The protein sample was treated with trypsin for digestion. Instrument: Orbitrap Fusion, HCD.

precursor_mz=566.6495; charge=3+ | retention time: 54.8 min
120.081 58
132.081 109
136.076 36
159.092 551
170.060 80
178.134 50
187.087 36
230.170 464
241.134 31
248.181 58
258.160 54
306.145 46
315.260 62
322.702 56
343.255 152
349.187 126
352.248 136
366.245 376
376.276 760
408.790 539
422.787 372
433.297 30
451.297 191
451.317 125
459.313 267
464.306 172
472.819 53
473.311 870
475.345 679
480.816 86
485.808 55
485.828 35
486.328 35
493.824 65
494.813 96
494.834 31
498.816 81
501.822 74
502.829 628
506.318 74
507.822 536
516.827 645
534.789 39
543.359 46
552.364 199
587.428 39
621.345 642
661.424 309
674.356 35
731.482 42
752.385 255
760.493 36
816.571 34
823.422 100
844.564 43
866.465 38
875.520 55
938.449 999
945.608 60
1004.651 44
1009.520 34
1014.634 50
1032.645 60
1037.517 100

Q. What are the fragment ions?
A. 376.28 (y1 +K[+229.1629]), 475.35 (y2 +V), 661.42 (y3 +W), 760.49 (y4 +V), 875.52 (y5 +D), 343.26 (b1 +[+229.1629]-L), 506.32 (b2 +Y), 621.35 (b3 +D), 752.39 (b4 +M), 823.42 (b5 +A), 938.45 (b6 +D), 1037.52 (b7 +V), 322.70 (y3-NH3++), 315.26 (a1), 1009.52 (a7), 136.08 (Imm-Y), 159.09 (Imm-W), 230.17 (tag ion)

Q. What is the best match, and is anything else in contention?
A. [+229.1629]-LYDMADVWVK[+229.1629], probability 99%

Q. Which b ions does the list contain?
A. b1, b2, b3, b4, b5, b6 and b7.